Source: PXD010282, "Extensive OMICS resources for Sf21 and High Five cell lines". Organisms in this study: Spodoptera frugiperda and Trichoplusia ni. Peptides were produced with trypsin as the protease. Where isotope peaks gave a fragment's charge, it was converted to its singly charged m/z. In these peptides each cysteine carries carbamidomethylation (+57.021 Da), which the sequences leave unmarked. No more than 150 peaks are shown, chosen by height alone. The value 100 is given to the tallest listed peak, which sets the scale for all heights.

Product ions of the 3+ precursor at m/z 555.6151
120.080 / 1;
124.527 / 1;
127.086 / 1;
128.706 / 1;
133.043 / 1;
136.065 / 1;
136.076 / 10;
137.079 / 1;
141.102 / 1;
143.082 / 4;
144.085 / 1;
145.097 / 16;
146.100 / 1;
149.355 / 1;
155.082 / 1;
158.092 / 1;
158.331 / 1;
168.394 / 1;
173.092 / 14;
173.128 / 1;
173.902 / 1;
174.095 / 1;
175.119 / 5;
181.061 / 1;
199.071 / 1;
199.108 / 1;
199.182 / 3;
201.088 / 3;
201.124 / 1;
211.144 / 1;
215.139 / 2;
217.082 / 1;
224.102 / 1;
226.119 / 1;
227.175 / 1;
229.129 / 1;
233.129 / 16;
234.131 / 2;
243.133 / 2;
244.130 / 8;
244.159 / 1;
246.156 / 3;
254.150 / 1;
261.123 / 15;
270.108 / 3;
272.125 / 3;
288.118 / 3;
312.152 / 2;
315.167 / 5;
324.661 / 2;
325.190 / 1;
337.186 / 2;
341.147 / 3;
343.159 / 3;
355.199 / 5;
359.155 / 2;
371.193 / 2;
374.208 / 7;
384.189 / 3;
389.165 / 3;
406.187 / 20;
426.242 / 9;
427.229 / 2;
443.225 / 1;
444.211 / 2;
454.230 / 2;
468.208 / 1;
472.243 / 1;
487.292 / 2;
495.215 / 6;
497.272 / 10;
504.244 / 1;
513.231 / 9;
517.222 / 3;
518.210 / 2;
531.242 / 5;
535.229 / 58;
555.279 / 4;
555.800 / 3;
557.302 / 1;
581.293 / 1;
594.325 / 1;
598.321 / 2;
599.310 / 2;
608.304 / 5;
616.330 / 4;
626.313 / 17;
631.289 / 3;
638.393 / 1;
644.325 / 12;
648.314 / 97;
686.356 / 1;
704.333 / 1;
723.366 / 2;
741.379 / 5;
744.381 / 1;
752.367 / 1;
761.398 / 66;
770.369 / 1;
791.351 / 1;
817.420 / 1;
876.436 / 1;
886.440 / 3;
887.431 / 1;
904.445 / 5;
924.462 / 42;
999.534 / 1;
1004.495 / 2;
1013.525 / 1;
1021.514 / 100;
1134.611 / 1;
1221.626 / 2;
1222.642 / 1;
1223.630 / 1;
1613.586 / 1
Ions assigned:
- y1+, 175.119
- y2+, 246.156
- y3+, 406.187
- y4+, 535.229
- y5+, 648.314
- y5++, 324.661
- y6+, 761.398
- y7+, 924.462
- y8+, 1021.514
- y10+, 1221.626
- b2+, 173.092
- b3+, 244.130
- b4+, 315.167
- b5+, 444.211
- b6+, 531.242
- b7+, 644.325
- b8+, 741.379
- b9+, 904.445
- y1-NH3+, 158.092
- y2-NH3+, 229.129
- y3-NH3+, 389.165
- y4-H2O+, 517.222
- y5-NH3+, 631.289
- y8-NH3+, 1004.495
- b2-H2O+, 155.082
- b3-H2O+, 226.119
- b6-H2O+, 513.231
- b7-H2O+, 626.313
- b8-H2O+, 723.366
- b9-H2O+, 886.440
- a2+, 145.097
- a7+, 616.330
- internal AA, 143.082
- internal SL-CO, 173.128
- internal ES-H2O, 199.071
- internal LL-CO, 199.182
- internal AE, 201.088
- internal SL, 201.124
- internal LP, 211.144
- internal LE-CO, 215.139
- internal ES, 217.082
- internal LL, 227.175
- internal PY-CO, 233.129
- internal LE, 243.133
- internal PY, 261.123
- internal AES-H2O, 270.108
- internal AAE, 272.125
- internal AES, 288.118
- internal AAES, 359.155
- internal LPY, 374.208
- internal LPYL, 487.292
- Imm-C(cam), 133.043
- Imm-Y, 136.076
- Imm-Y 13C, 137.079
- internal AA 13C, 144.085
- a2+ 13C, 146.100
- b2+ 13C, 174.095
- internal PY-CO 13C, 234.131
Proposed peptides:
#1 TAAAESLPYLLECAR (99%)
Modifications: only the fixed ones
Formula: C72H117N19O24S
Calculated monoisotopic mass: 1663.8240 Da
Error: -0.3 ppm
Explained intensity: 87%